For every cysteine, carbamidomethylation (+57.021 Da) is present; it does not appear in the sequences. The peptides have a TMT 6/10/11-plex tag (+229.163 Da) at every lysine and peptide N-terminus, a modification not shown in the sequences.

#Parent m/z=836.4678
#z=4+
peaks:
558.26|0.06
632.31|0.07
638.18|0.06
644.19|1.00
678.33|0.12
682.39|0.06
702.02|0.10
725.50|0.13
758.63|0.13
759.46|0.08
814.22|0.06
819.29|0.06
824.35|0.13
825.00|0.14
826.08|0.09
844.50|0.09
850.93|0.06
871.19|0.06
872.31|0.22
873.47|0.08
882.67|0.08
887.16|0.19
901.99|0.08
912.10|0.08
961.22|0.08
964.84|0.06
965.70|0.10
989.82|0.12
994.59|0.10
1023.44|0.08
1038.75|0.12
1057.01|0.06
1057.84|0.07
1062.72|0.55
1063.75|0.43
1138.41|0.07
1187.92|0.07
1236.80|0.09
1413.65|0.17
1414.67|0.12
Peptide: FGFSGFPVTEDGKCPGKLVGLVTSR
How sure: 0.99
Mods: only the fixed ones; Calculated mass: 3341.8415 Da; Error: +0.2 ppm; Share of listed intensity explained: 63%; Bond coverage: 12 of 24; Source protein: Inosine-5'-monophosphate dehydrogenase 4 (IMD4, P50094); Protein's organism: Saccharomyces cerevisiae
Fragment ions:
m/z 632.31: y6
m/z 844.50: y8 +LV
m/z 678.33: y11 2+ +PGK
m/z 758.63: y12 2+ +C
m/z 965.70: y14 2+ +GK
m/z 644.19: y14 3+
m/z 1023.44: y15 2+ +D
m/z 682.39: y15 3+
m/z 1138.41: y17 2+ +TE
m/z 1187.92: y18 2+ +V
m/z 989.82: y24 3+
m/z 872.31: b6
m/z 1413.65: b11
m/z 994.59: b14 2+ +GKC
m/z 961.22: b21 3+
m/z 1057.01: b24 3+ +VTS
m/z 558.26: y5-NH3
m/z 1062.72: b16-H2O 2+
m/z 725.50: b5 or y16 3+
m/z 873.47: b6 13C
m/z 1414.67: b11 13C

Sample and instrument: The biological source of the sample is Saccharomyces cerevisiae. Sample conditions: run type: fraction series; method: TMT 2-plex, multinotch SPS-MS3, Orbitrap Fusion; fraction: super-fraction 9. Fragment masses are of low resolution, good to about 0.5 m/z.